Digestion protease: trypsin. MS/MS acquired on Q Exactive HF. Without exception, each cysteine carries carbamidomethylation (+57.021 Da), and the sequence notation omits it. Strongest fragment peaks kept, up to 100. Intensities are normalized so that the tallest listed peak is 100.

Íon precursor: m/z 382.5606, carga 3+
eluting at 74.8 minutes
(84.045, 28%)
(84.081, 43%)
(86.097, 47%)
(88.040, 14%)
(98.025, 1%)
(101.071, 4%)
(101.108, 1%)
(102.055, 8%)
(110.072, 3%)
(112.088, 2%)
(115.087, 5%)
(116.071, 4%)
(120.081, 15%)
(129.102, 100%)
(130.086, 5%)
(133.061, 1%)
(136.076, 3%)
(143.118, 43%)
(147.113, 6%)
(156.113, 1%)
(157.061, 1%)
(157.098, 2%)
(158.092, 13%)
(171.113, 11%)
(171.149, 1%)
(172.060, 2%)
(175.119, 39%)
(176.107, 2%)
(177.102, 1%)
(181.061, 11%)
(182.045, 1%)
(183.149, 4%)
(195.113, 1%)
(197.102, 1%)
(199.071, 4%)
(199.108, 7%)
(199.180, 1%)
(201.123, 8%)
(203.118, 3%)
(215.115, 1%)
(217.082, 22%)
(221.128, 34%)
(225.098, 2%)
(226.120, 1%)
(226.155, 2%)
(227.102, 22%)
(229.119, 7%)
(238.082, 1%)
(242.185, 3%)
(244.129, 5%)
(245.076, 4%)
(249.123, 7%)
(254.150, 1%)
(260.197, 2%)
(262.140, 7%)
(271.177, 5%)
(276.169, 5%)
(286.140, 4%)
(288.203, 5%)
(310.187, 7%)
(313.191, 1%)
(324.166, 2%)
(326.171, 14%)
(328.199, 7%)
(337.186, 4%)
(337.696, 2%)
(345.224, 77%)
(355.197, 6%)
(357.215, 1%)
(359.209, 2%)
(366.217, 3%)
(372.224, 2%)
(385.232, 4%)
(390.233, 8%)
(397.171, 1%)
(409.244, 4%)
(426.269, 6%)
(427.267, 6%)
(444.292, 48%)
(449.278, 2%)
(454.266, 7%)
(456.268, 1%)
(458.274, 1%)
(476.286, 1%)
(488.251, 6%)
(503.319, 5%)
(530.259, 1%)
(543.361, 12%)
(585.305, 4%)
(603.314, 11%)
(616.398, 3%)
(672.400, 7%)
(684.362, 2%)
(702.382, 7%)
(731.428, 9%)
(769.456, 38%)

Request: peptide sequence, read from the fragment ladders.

In neutral form, the 3+ precursor at m/z 382.5606 has a mass of 1144.660 Da.

For the y series, read from the C-terminus and start from water plus a proton (19.018):
y1 175.119: +156.101 = R
y2 288.203: +113.084 = L/I
y3 345.224: +57.021 = G
y4 444.292: +99.068 = V
y5 543.361: +99.069 = V
y6 672.400: +129.039 = E
y7 769.456: +97.056 = P
From the last y ion to the intact peptide (MH+): 376.21 = an unread stretch

Here is the b series, read from the N-terminus and starting from a proton (1.007):
b2 249.123: +248.116 = a gap that may be F + T (this step gives no order)
b? 603.314: +354.191 = an unread stretch
b? 702.382: +99.068 = V

The complement of y 769.456 lies 128.10 from b 249.123: K

Combined: [248.116]KPEVVGLR. These steps give only the mass of each gap. Read L as L or I.

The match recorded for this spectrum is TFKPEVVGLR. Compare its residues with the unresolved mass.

Gap 248.116 -> TF (248.116)
The whole peptide comes to 1144.660 Da, against 1144.660 measured.

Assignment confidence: 0.99
Peak assignments: y1 175.119 | y2 288.203 | y3 345.224 | y4 444.292 | y5 543.361 | y6 672.400 | y7 769.456 | y7 2+ 385.232 | y8 2+ 449.278 | b2 249.123 | b5 603.314 | b6 702.382 | y1-NH3 158.092 | y2-NH3 271.177 | y3-NH3 328.199 | y4-NH3 427.267 | b3-H2O 359.209 | b5-H2O 585.305 | a2 221.128 | int. VG-CO 129.102 | int. GL-CO 143.118 | int. VG 157.098 | int. GL 171.113 | int. PE-CO 199.108 | int. EV-CO 201.123 | int. KP 226.155 | int. PE 227.102 | int. EV 229.119 | int. FK 276.169 | int. PEV 326.171 | int. KPE-H2O 337.186 | int. KPE 355.197 | int. KPEV 454.266 | immonium E-H2O 84.045 | immonium K-NH3 84.081 | immonium L/I 86.097 | immonium K 101.108 | immonium E 102.055 | immonium R-NH3 112.088 | immonium F 120.081
Probably co-isolated: DEGIDLLKDK [z=3] - y1 147.113 | b2 245.076 | y2 262.140 | y3 390.233 | y4 503.319 | y5 616.398 | y6 731.428